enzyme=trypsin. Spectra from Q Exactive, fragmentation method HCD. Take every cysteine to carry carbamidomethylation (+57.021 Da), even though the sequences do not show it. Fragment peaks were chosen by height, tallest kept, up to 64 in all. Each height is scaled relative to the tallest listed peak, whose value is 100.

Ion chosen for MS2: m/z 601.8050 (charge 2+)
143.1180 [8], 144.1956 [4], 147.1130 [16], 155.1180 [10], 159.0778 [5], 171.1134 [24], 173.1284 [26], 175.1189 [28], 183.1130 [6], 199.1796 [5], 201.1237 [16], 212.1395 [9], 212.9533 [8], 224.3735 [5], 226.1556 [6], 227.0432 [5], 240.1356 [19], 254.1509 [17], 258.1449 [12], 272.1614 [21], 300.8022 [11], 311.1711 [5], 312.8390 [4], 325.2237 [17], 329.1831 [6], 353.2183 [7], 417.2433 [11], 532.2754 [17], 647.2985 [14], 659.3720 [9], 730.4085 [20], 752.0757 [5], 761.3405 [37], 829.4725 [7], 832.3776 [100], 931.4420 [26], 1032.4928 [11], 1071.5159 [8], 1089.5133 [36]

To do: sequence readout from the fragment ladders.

A precursor at m/z 601.8050 with charge 2+ means a neutral mass of 1201.595 Da.

y ions: C-terminus first, starting mass water plus a proton (19.018):
y1 175.1189: +156.1011 = R
y3 417.2433: +242.1244 = perhaps E + L/I, or K + N (order unknown)
y4 532.2754: +115.0321 = D
y5 647.2985: +115.0231 = D
y6 761.3405: +114.0420 = N
y7 832.3776: +71.0371 = A
y8 931.4420: +99.0644 = V
y9 1032.4928: +101.0508 = T
y10 1089.5133: +57.0205 = G
Last y -> MH+ (whole peptide): 113.09 = L/I

b-ion series, N-terminus onward, starting at 1.007 (a proton):
b2 171.1134: +170.1061 = perhaps A + V, or G + L/I (order unknown)
b3 272.1614: +101.0480 = T

Reading, N- to C-terminus: LGTVANDD<gap 242.1244>R (unresolved stretches are given as masses). I and L are not distinguished.

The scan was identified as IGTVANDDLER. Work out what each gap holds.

Gap 242.1244 -> LE (242.127)
The whole peptide comes to 1201.594 Da, against 1201.595 measured.

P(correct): 99%
What each peak is:
143.1180  a2
159.0778  internal GT
171.1134  b2
173.1284  internal TV-CO
175.1189  y1
183.1130  internal TV-H2O
201.1237  internal TV
240.1356  internal GTV-H2O
254.1509  b3-H2O
258.1449  internal GTV
272.1614  b3
329.1831  internal GTVA
353.2183  b4-H2O
417.2433  y3
532.2754  y4
647.2985  y5
761.3405  y6
832.3776  y7
931.4420  y8
1032.4928  y9
1071.5159  y10-H2O
1089.5133  y10